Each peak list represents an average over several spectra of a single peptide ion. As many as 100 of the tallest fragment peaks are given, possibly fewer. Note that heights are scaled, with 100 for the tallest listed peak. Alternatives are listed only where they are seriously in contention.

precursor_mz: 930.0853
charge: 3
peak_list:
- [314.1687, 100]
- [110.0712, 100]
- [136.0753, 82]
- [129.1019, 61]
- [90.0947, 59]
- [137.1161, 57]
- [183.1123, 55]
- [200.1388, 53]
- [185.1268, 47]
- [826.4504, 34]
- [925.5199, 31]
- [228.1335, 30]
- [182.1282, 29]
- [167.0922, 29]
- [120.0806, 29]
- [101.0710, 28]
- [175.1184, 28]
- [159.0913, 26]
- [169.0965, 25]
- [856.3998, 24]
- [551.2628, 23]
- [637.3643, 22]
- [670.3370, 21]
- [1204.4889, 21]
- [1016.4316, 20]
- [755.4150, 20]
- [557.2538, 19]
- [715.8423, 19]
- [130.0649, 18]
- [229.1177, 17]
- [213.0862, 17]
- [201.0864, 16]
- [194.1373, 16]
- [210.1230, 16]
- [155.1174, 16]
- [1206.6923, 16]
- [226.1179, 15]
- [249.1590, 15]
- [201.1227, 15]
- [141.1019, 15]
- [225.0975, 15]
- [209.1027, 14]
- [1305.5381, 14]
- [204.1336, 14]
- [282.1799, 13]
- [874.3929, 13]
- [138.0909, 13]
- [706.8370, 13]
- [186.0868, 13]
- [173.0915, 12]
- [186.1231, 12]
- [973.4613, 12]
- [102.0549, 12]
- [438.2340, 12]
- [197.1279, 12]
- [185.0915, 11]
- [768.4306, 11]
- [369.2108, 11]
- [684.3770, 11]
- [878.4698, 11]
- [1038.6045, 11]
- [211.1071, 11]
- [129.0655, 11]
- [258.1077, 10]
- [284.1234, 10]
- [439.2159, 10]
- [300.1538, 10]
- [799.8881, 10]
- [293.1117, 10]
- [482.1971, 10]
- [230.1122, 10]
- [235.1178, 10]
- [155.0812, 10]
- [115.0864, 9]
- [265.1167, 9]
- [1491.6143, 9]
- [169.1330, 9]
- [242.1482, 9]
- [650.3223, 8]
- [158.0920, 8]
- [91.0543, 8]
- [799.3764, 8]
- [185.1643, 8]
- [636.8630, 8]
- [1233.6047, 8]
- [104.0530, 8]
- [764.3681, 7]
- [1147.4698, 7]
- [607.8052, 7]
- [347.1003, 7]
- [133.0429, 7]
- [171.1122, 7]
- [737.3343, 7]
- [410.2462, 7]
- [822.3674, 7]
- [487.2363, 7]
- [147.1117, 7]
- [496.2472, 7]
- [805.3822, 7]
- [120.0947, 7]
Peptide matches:
1. QVIDASHAEGK[+57.0215]WTGM[+57.0215]C[+57.0215]GELAGDER[+57.0215] | 25%
2. QVIDASHAEGKWTGM[+57.0215]C[+57.0215]GE[+57.0215]LAGDER[+57.0215] | 5%
3. QVIDASHAEGKWTGM[+57.0215]C[+57.0215]GELAGDE[+57.0215]R[+57.0215] | 5%
4. QVIDASHAEGKWTGM[+57.0215]C[+57.0215]GELAGD[+57.0215]ER[+57.0215] | 5%
The site of the modification is ambiguous.
Peak identities (top candidate): 101.0710 [a1], 102.0549 [Imm-E], 104.0530 [Imm-M], 110.0712 [Imm-H], 133.0429 [Imm-C(cam)], 159.0913 [Imm-W], 200.1388 [a2], 210.1230 [b2-H2O], 211.1071 [b2-NH3], 228.1335 [b2], 258.1077 [y4-H2O 2+], 438.2340 [b4-H2O], 439.2159 [b4-NH3], 496.2472 [b10-NH3 2+], 805.3822 [b8-NH3]

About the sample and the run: The origin of the sample is Escherichia coli. Dissociation method: HCD.